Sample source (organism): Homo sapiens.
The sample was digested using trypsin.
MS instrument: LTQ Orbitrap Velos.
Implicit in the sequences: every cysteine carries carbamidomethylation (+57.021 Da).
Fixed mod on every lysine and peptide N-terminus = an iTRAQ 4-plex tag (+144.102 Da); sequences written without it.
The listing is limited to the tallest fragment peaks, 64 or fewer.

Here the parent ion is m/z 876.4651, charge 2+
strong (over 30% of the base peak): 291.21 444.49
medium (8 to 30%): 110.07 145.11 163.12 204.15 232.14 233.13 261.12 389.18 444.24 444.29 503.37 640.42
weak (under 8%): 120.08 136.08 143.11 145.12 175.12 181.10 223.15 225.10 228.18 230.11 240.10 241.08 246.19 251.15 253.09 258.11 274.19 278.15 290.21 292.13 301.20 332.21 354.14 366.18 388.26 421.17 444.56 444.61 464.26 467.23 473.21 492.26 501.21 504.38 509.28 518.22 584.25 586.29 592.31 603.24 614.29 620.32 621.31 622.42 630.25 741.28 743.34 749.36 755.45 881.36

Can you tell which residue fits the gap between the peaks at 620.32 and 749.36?
Peak-to-peak difference 129.04; matches glutamate (E), residue mass 129.04.

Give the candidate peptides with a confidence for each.
SPYQEFTDHLVK (99%)

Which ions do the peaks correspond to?
immonium H at 110.07, immonium F at 120.08, immonium Y at 136.08, tag ion at 145.11, a1 at 204.15, b1 at 232.14, y1-NH3 at 274.19, y1 at 291.21, a2 at 301.20, internal-TDH at 354.14, internal-DHL at 366.18, internal-PYQ at 389.18, internal-YQE at 421.17, a3 at 464.26, internal-TDHL at 467.23, b3 at 492.26, internal-FTDH at 501.21, y3 at 503.37, y3 isotope at 504.38, internal-PYQE at 518.22, a4 at 592.31, b4 at 620.32, b4 isotope at 621.31, y4-H2O at 622.42, y4 at 640.42, b5 at 749.36, y5 at 755.45